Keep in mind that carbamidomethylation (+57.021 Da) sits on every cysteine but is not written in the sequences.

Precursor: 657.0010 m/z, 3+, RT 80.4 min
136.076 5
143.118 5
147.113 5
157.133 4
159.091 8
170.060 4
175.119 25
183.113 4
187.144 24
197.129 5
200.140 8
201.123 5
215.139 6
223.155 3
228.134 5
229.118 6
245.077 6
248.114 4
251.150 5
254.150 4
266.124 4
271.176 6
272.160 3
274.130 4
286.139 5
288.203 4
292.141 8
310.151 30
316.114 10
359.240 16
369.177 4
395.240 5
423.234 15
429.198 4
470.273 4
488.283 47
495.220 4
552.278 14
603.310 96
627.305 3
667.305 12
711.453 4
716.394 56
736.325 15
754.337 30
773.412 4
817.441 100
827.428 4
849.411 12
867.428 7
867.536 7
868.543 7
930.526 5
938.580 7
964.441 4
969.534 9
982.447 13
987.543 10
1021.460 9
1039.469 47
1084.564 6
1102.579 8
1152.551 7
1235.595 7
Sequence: ATHIEDSLDGLTIDEAIR
Confidence: 99%
Other contenders: -
Mods: none | Formula: C83H137N23O32 | Error: +0.6 ppm | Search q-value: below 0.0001 | Protein's organism: Cajanus cajan | Neutral mass: 1967.981 Da
Explained peaks: y7+ = 817.44; y5+ = 603.31; y6+ = 716.39; y4+ = 488.28; b10+ = 1039.47; b3+ = 310.15; b7+ = 754.34; y1+ = 175.12; int. LT-CO = 187.14; y3+ = 359.24; b4+ = 423.23; b7-H2O+ = 736.33; b5+ = 552.28; b9+ = 982.45; b6+ = 667.31; b8-H2O+ = 849.41; y9+ = 987.54; int. DEA = 316.11; y9-H2O+ = 969.53; b10-H2O+ = 1021.46; y10+ = 1102.58; b3-H2O+ = 292.14; b8+ = 867.43; b11+ = 1152.55; b12-H2O+ = 1235.60; int. ED = 245.08; y10-H2O+ = 1084.56; int. LT = 215.14; y2-NH3+ = 271.18; int. LD = 229.12; int. HI = 251.15; a4+ = 395.24; y8+ = 930.53; int. SL = 201.12; int. LT-H2O = 197.13; int. LDG = 286.14; y2+ = 288.20; b9-H2O+ = 964.44; int. GLT-H2O = 254.15; int. IDEA = 429.20; y4-H2O+ = 470.27; int. HIED = 495.22; int. SL-H2O = 183.11; int. GLT = 272.16; int. HI-CO = 223.16; b12++ = 627.31

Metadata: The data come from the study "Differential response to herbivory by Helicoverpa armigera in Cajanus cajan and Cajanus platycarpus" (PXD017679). Species: Cajanus cajan. Sample conditions: material: leaf. The proteins underwent trypsin digestion. Recorded on Q Exactive HF.